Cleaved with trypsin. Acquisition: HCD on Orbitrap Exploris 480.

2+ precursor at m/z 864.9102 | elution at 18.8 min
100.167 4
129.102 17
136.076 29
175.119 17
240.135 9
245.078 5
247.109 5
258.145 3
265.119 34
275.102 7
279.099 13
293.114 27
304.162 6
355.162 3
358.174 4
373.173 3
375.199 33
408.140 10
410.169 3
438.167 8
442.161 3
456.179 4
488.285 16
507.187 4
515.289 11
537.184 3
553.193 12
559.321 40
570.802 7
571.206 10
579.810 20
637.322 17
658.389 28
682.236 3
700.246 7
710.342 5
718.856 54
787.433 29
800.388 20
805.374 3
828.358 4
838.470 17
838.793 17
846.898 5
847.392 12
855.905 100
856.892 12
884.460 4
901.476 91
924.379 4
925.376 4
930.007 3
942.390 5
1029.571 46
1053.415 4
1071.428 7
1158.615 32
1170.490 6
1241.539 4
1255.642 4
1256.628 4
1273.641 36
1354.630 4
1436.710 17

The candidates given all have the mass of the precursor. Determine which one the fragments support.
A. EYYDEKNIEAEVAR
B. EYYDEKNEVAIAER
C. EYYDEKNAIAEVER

B (EYYDEKNEVAIAER). b and y ions matched to peaks: 17 for A, 26 for B and 18 for C.

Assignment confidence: 99%
Fragment assignments:
mz,ion
175.12,y1 +R
304.16,y2 +E
375.20,y3 +A
488.29,y4 +I
559.32,y5 +A
658.39,y6 +V
787.43,y7 +E
901.48,y8 +N
1029.57,y9 +K
515.29,y9++
1158.62,y10 +E
579.81,y10++
1273.64,y11 +D
637.32,y11++
1436.71,y12 +Y
718.86,y12++
800.39,y13++ +Y
293.11,b2 +EY
456.18,b3 +Y
571.21,b4 +D
700.25,b5 +E
942.39,b7 +KN
1071.43,b8 +E
1170.49,b9 +V
1241.54,b10 +A
1354.63,b11 +I
358.17,y3-NH3
570.80,y10-H2O++
1255.64,y11-H2O
710.34,y12-NH3++
275.10,b2-H2O
438.17,b3-H2O
553.19,b4-H2O
682.24,b5-H2O
924.38,b7-H2O
1053.42,b8-H2O
265.12,a2
855.91,precursor-H2O++
240.14,internal EK-H2O
245.08,internal DE
258.15,internal EK
279.10,internal YD
355.16,internal DEK-H2O
373.17,internal DEK
408.14,internal YDE
442.16,internal YYD
136.08,immonium Y
925.38,b7-H2O isotope